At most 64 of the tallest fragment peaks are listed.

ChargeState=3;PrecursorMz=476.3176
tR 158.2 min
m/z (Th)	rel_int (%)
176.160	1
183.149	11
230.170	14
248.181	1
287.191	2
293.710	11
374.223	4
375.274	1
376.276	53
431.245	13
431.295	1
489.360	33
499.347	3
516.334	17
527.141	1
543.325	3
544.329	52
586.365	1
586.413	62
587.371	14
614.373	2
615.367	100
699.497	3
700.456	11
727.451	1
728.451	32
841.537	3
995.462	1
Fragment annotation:
whole tag 230.170
b1 287.191
y3²⁺ 293.710
b2 374.223
y1 376.276
b3 431.245
y2 489.360
a4 516.334
b4 544.329
y3 586.413
a5 587.371
b5 615.367
y4 699.497
a6 700.456
b6 728.451
b7 841.537
Best hit: (tmt)-GSGLALLPLK(tmt)
Confidence: 99%
Modified residues: a TMT 6/10/11-plex tag on the N-terminus and a TMT 6/10/11-plex tag on K10; Calculated mass: 1425.9325 Da; Backbone bonds with an ion: 9 of 9; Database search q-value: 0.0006; Protein match: Epiplakin (EPPK1, P58107); Location: 223-232; Protein's organism: Homo sapiens

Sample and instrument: Taxonomy: Homo sapiens. Sample conditions: material: lung tissue; clinical group: never-smoker lung adenocarcinoma without EGFR or ALK alteration; extract: tryptic peptides, high-pH reversed-phase fraction, global proteome; fraction: 3. Proteins were digested with trypsin. The measurements used Q Exactive as the mass spectrometer and HCD for fragmentation.